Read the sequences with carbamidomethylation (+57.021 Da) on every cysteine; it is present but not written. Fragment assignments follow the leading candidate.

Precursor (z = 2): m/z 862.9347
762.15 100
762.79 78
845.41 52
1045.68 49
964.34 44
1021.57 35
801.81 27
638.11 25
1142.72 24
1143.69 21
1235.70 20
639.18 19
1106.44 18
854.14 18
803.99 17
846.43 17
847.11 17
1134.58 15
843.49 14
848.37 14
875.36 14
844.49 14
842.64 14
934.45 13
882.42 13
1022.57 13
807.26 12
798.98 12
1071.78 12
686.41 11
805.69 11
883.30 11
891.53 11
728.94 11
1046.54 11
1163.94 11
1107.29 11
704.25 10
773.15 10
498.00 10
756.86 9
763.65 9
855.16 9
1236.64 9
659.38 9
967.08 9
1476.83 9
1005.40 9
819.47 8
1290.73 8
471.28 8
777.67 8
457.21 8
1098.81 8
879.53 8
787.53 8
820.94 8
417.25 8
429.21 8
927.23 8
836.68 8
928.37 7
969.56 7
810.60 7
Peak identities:
mz,ion
819.47,y7
934.45,y8 +D
1021.57,y9 +S
1134.58,y10 +I
1476.83,y13 +QLT
704.25,b6
686.41,b6-18
1235.70,y11 or b11
854.14,precursor-18^2
1022.57,y9 M+1
Peptide call: TM(ox)QLTISDLESTLEK
Estimated confidence: high
Monoisotopic mass: 1723.8550 Da | Precursor mass error: -0.1 ppm | Matched intensity: 14% | Cleavages seen: 5 of 14 | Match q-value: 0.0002 | Residues the ladder does not order: T1-M2, Q3-T5, L9-K15

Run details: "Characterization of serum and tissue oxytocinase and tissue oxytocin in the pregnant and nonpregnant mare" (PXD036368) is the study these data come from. The sample material stems from Equus caballus. The sample was digested using trypsin. MS used: Orbitrap Fusion. Expect fragment mass errors of up to 0.5 m/z.